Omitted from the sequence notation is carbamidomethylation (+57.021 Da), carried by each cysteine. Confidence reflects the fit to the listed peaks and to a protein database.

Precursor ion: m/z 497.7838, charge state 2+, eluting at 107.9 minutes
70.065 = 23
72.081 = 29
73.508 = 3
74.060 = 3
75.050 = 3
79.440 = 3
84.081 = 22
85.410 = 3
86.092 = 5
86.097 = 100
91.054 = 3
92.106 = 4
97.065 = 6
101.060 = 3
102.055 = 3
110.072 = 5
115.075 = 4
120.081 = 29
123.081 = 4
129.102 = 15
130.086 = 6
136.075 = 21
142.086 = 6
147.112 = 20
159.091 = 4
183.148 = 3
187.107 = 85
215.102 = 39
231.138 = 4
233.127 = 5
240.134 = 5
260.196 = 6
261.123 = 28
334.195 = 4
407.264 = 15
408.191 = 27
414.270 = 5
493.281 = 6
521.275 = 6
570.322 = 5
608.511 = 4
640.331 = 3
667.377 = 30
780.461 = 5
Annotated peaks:
147.112,y1
260.196,y2
407.264,y3
570.322,y4
667.377,y5
334.195,y5²⁺
780.461,y6
215.102,b2
129.102,y1-H2O
130.086,y1-NH3
187.107,a2
233.127,PY-CO internal
261.123,PY internal
408.191,PYF internal
521.275,LPYF internal
70.065,imm P
72.081,imm V
84.081,imm K-NH3
86.097,imm L/I
120.081,imm F
136.075,imm Y
Top hit: DVLPYFLK
Match probability: 70%
Not ruled out: DVLPYFIK, probability 25%
Observed mass: 993.553 Da

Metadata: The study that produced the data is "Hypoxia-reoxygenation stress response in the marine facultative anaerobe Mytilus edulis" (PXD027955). The analysed material came from Mytilus edulis. Sample conditions: material: digestive gland mitochondria; extract: phosphoprotein enrichment; treatment: normoxic control. The peptides result from digestion with trypsin. Recorded on Q Exactive.